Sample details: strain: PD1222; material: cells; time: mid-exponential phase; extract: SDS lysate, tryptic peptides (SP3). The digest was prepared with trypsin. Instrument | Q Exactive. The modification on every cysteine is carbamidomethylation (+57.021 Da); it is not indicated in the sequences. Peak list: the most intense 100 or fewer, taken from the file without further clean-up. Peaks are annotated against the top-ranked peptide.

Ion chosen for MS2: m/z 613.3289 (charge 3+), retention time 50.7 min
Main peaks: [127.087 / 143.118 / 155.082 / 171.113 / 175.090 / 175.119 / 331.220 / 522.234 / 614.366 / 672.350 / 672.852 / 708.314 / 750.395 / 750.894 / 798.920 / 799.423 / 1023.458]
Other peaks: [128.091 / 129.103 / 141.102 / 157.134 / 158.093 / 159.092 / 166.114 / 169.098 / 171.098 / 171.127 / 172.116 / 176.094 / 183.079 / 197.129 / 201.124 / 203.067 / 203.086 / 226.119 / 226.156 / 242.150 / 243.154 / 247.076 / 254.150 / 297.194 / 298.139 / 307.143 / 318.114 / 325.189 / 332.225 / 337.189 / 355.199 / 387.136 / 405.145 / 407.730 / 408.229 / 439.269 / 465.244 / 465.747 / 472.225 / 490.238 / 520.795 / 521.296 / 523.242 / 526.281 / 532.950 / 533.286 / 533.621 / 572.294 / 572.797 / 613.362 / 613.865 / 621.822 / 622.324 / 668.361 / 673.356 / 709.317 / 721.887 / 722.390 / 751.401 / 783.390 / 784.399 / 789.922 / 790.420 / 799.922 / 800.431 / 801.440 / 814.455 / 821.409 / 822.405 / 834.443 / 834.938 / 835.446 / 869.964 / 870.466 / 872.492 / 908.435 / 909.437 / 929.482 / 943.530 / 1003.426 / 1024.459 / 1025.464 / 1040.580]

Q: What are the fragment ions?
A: y1 +R at 175.12 | y2 +R at 331.22 | y2^2+ at 166.11 | y7 at 814.46 | y7^2+ at 407.73 | y8 +D at 929.48 | y8^2+ at 465.24 | y10^2+ +VD at 572.29 | y11^2+ +V at 621.82 | y12^2+ +T at 672.35 | y13^2+ +V at 721.89 | y14^2+ +G at 750.40 | y15^2+ +P at 798.92 | y15^3+ at 532.95 | y16^2+ +A at 834.44 | y17^2+ +A at 869.96 | b2 +VA at 171.11 | b3 +A at 242.15 | y1-17 at 158.09 | y15-18^2+ at 789.92 | a2 at 143.12 | int. PG-28 at 127.09 | int. AP-28 at 141.10 | int. PG at 155.08 | int. AP at 169.10 | int. VT at 201.12 | int. APG at 226.12 | int. PGV at 254.15 | int. APGV at 325.19 | int. PGVT at 355.20 | int. PG-28 M+1 at 128.09 | b2 M+1 at 172.12 | b3 M+1 at 243.15 | y2 M+1 at 332.23 | y7^2+ M+1 at 408.23 | y8^2+ M+1 at 465.75 | y15^3+ M+1 at 533.29 | y15^3+ M+2 at 533.62 | y10^2+ M+1 at 572.80 | y11^2+ M+1 at 622.32 | y12^2+ M+1 at 672.85 | y12^2+ M+2 at 673.36 | y13^2+ M+1 at 722.39 | y14^2+ M+1 at 750.89 | y14^2+ M+2 at 751.40 | y15-18^2+ M+1 at 790.42 | y15^2+ M+1 at 799.42 | y15^2+ M+2 at 799.92 | y15^2+ M+3 at 800.43 | y16^2+ M+1 at 834.94 | y16^2+ M+2 at 835.45 | y17^2+ M+1 at 870.47

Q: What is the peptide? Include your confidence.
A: VAAPGVTVVDDGTIPDRR
Chance of being right: 99%